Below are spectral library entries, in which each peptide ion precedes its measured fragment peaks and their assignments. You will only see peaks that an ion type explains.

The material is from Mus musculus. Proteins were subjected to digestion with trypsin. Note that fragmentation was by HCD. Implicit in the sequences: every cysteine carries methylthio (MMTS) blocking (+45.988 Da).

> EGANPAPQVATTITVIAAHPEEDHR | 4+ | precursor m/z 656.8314
  {171.1127, 47} int VA
  {173.1284, 52} int TV-CO
  {175.1189, 113} y1
  {186.0871, 56} y4+++
  {187.0713, 46} b2
  {187.1441, 62} int TI-CO
  {200.1392, 76} int QV-CO
  {201.1235, 56} int TV
  {212.1030, 70} int NP
  {215.1391, 51} int TI
  {226.1187, 260} int PQ
  {228.1342, 46} int QV
  {240.0977, 44} b3-H2O
  {312.1779, 1000} y2
  {325.1873, 131} int PQV
  {354.1408, 222} b4-H2O
  {372.1513, 189} b4
  {394.2083, 54} int PAPQ
  {396.2247, 90} int APQV
  {451.1938, 138} b5-H2O
  {452.1736, 52} b5-NH3
  {460.2044, 96} y7++
  {469.2078, 112} b5
  {493.2761, 58} int PAPQV
  {495.7234, 45} y8++
  {522.2307, 113} b6-H2O
  {523.2137, 147} b6-NH3
  {531.2416, 123} y9++
  {540.2414, 297} b6
  {564.3130, 53} int PAPQVA
  {587.7833, 347} y10++
  {637.3177, 250} y11++
  {687.8416, 831} y12++
  {695.6954, 137} y19+++
  {696.0303, 211} y19+++ M+1
  {744.3837, 354} y13++
  {765.3522, 368} b8
  {782.3425, 653} y6
  {794.9070, 256} y14++
  {836.4271, 47} y15-H2O++
  {845.4282, 451} y15++
  {847.3978, 50} b9-NH3
  {864.4190, 228} b9
  {871.9436, 78} y16-H2O++
  {872.4443, 115} y16-NH3++
  {880.9500, 294} y16++
  {919.4012, 296} y7
  {921.4795, 93} y17-H2O++
  {930.4858, 136} y17++
  {935.4582, 114} b10
  {990.4385, 214} y8
  {1018.5000, 51} b11-H2O
  {1034.0320, 63} y19-H2O++
  {1043.0393, 102} y19++
  {1061.4752, 263} y9
  {1119.5435, 113} b12-H2O
  {1137.5500, 55} b12
  {1174.5582, 191} y10
  {1273.6307, 46} y11
  {1374.6824, 66} y12
Match confidence: very high

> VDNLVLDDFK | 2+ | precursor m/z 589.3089
  {147.1130, 275} y1
  {187.1077, 448} a2
  {215.1023, 565} b2
  {294.1813, 405} y2
  {329.1456, 641} b3
  {343.1610, 139} int DNL
  {409.2088, 180} y3
  {414.2349, 211} a4
  {442.2303, 318} b4
  {637.3194, 871} y5
  {736.3866, 1000} y6
  {849.4721, 185} y7
  {963.5145, 491} y8
  {1013.5023, 659} b9-H2O
  {1031.5096, 202} b9
  {1078.5387, 513} y9
Match confidence: very high